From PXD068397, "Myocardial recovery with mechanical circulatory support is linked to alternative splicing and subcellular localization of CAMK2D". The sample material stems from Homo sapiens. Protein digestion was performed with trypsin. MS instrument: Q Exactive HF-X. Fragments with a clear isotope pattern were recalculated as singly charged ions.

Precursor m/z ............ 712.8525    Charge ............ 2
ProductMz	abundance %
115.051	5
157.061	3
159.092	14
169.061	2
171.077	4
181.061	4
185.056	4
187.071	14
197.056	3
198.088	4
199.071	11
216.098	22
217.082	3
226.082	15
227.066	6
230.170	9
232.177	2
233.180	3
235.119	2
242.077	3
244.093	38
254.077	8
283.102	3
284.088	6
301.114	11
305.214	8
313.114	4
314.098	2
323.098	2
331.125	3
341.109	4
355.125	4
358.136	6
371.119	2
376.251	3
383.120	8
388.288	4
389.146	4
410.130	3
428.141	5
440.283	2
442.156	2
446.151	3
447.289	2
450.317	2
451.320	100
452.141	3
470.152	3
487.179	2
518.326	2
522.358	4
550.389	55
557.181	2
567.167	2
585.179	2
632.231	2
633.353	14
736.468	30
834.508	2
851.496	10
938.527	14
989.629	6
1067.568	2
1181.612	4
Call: NEGGESDWVK[TMTpro], 0.99
Precursor mass error: +0.0 ppm; Organism: Homo sapiens
Labelled peaks:
- internal GG, 115.051
- imm. W, 159.092
- internal EG-H2O, 169.061
- internal EG, 187.071
- internal ES-H2O, 199.071
- a2, 216.098
- internal ES, 217.082
- b2-H2O, 226.082
- b2-NH3, 227.066
- b2, 244.093
- b3-H2O, 283.102
- b3-NH3, 284.088
- b3, 301.114
- cleaved tag, 305.214
- internal GGES, 331.125
- b4-NH3, 341.109
- b4, 358.136
- internal SDW, 389.146
- y1, 451.320
- b5-NH3, 470.152
- b5, 487.179
- y2, 550.389
- b6-NH3, 557.181
- y3, 736.468
- y4, 851.496
- y5, 938.527
- y6, 1067.568
- y8, 1181.612